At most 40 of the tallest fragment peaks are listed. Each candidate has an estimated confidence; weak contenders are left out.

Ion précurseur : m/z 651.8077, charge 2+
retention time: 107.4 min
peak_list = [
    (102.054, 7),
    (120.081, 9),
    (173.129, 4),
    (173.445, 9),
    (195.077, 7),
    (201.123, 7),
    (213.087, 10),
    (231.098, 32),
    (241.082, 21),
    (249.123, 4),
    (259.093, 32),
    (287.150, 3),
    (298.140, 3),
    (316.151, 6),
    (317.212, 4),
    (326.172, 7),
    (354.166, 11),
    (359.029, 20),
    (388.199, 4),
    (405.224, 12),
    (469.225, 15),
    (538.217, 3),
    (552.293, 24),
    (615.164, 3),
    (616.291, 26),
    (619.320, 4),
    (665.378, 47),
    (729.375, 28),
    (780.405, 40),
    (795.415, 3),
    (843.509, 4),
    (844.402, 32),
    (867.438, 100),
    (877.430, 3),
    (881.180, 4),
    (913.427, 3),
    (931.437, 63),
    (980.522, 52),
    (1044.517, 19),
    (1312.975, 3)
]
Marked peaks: 469.23 is y3 +RM(ox)F, 616.29 is y4 +F, 729.38 is y5 +L, 844.40 is y6 +D, 931.44 is y7 +S, 1044.52 is y8 +L, 259.09 is b2 +EE, 249.12 is y2-CH4SO, 405.22 is y3-CH4SO, 552.29 is y4-CH4SO, 665.38 is y5-CH4SO, 780.41 is y6-CH4SO, 867.44 is y7-CH4SO, 913.43 is y7-H2O, 980.52 is y8-CH4SO, 241.08 is b2-H2O, 354.17 is b3-H2O, 102.05 is a1, 231.10 is a2, 173.13 is internal-LS-CO, 201.12 is internal-LS, 298.14 is internal-LSD-H2O, 316.15 is internal-LSD, 120.08 is immonium F
Likeliest peptide: EELSDLFRM(ox)F
Confidence: almost certain, 99%
PTMs: oxidation on M9
Theoretical neutral mass: 1301.5962 Da
Mass error: +3.6 ppm
Matched intensity: 87%
Bond coverage: 6 of 9
From protein: Troponin C, slow skeletal and cardiac muscles (TNNC1, P63316)
Position in protein: 95-104
Taxon: Homo sapiens
Observed mass: 1301.601 Da

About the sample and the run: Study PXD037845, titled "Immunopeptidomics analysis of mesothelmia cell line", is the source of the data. Species sampled: Homo sapiens. No protease step here; the peptides were measured undigested. Data were collected on Orbitrap Fusion.